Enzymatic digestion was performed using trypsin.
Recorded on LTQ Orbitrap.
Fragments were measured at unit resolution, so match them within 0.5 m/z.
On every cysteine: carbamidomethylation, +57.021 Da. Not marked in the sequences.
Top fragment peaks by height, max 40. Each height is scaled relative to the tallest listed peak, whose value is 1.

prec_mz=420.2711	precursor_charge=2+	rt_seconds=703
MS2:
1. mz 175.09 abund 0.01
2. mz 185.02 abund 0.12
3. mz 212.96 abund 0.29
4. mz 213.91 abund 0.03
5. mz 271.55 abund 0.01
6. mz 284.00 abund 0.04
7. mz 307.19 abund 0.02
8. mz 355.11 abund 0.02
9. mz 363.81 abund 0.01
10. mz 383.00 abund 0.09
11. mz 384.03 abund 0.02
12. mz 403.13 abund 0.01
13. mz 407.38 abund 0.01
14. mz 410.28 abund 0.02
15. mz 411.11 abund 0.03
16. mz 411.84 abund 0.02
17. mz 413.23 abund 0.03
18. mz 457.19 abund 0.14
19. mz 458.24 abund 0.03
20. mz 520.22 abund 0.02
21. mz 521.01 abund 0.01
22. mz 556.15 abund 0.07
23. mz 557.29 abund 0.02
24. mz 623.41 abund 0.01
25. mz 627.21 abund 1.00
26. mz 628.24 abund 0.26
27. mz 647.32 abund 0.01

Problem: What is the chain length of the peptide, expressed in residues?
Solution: It contains 8 residues.

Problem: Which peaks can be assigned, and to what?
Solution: 457.19 y4 | 556.15 y5 | 627.21 y6 | 212.96 b2 | 284.00 b3 | 383.00 b4 | 185.02 a2 | 411.11 parent-H2O 2+ | 384.03 b4 isotope | 458.24 y4 isotope | 557.29 y5 isotope | 628.24 y6 isotope

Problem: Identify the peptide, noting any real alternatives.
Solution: LVAVPVNK (prob. 98%)

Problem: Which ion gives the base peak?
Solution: The identity of the m/z 627.21 peak is y6: the last 6 residues (AVPVNK), charge 1+.

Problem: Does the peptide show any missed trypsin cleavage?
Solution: No missed cleavages.